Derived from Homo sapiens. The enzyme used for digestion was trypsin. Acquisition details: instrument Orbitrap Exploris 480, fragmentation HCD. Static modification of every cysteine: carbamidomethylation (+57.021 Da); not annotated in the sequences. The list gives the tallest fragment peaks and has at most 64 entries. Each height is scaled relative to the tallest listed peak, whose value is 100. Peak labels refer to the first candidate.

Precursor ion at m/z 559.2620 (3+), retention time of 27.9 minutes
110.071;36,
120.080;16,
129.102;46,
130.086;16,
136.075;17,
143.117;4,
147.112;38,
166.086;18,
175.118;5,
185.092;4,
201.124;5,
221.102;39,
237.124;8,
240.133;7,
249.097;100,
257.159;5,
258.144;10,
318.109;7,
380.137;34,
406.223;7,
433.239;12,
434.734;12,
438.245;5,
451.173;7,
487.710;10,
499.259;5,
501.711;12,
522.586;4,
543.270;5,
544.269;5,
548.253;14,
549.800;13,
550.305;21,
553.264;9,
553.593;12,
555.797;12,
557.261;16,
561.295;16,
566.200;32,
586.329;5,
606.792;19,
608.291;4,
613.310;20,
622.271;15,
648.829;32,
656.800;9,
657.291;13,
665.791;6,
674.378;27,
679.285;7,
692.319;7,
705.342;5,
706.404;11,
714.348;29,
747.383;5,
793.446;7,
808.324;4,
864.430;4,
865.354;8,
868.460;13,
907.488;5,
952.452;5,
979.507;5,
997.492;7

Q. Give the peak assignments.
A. 147.112 y1, 433.239 y4, 561.295 y5, 674.378 y6, 406.223 y7^2+, 868.460 y8, 434.734 y8^2+, 499.259 y9^2+, 555.797 y10^2+, 613.310 y11^2+, 648.829 y12^2+, 714.348 y13^2+, 249.097 b2, 380.137 b3, 451.173 b4, 566.200 b5, 679.285 b6, 808.324 b7, 865.354 b8, 501.711 b9^2+, 622.271 b11^2+, 665.791 b12^2+, 129.102 y1-H2O, 130.086 y1-NH3, 257.159 y2-H2O, 258.144 y2-NH3, 544.269 y5-NH3, 705.342 y13-H2O^2+, 221.102 a2, 553.264 parent-H2O^3+, 553.593 parent-NH3^3+, 318.109 internal-MAD, 110.071 H immonium

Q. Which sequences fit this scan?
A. [Gln->pyro-Glu]-QHMADLEGHLQSAQK, 0.99

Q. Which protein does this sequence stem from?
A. Golgin subfamily A member 3 (GOLGA3, Q08378), residues 913 to 927.

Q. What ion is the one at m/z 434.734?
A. m/z 434.734 is assigned as y8^2+, that is, the last 8 residues (GHLQSAQK), charge 2+.